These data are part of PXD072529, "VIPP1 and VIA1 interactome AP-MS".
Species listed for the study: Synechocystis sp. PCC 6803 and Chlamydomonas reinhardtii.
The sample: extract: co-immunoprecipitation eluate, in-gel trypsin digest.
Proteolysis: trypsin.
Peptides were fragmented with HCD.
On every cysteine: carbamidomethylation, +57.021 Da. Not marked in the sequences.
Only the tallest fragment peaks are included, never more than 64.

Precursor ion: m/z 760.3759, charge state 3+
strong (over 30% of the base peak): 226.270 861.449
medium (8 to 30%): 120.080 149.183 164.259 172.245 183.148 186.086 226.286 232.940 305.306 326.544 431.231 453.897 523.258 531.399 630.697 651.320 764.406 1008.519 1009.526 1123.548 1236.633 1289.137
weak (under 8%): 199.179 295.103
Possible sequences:
- GLM[Oxidation]SDPQGQIIDFPIQSNFR (prob. 90%)
Modified residues: oxidation on M3
Molecular formula: C100H155N27O32S
Calculated monoisotopic mass: 2278.1052 Da
Precursor mass error: +0.3 ppm
Intensity explained: 44%
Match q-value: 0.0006
Source protein: DNA-directed RNA polymerase subunit beta'' (rpoC2, Q7PCJ6)
Organism: Chlamydomonas reinhardtii
Residues the ladder does not order: G1-I10, S17-R20
Fragment annotation: y4 = 523.258, y5 = 651.320, y6 = 764.406, y7 = 861.449, y7^2+ = 431.231, y8 = 1008.519, y9 = 1123.548, y10 = 1236.633, immonium F = 120.080, y8 iso1 = 1009.526